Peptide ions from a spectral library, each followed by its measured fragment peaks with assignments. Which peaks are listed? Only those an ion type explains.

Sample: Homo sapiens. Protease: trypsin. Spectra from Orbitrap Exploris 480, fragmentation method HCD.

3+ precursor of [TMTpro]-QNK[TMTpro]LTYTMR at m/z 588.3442
112.087 12 immonium R-NH3
136.076 56 immonium Y
158.092 23 y1-NH3
175.119 100 y1
289.133 11 y2-NH3
305.214 38 intact tag
433.272 16 b1
490.310 19 b3²⁺
546.854 16 b4²⁺
570.271 11 y4
671.317 15 y5
784.400 12 y6
ID confidence: 0.99

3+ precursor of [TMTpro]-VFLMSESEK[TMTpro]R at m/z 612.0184
112.087 16 immonium R-NH3
120.081 34 immonium F
158.093 17 y1-NH3
175.119 100 y1
304.214 18 y2²⁺
305.215 74 intact tag
376.288 34 a1
404.283 68 b1
551.351 62 b2
664.435 50 b3
795.476 13 b4
823.496 15 y4
1039.571 31 y6
1170.611 37 y7
1283.695 26 y8
1430.763 44 y9
ID confidence: 0.99

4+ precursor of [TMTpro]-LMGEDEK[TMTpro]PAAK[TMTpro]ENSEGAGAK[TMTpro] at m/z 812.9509
305.215 82 intact tag
390.304 34 a1
418.299 56 b1
451.320 100 y1
522.358 21 y2
549.340 23 b2
579.378 39 y3
650.414 19 y4
707.438 52 y5
735.404 14 b4
850.429 51 b5
919.520 20 y13²⁺
923.513 21 y7
979.475 18 b6
1037.547 18 y8
ID confidence: 0.99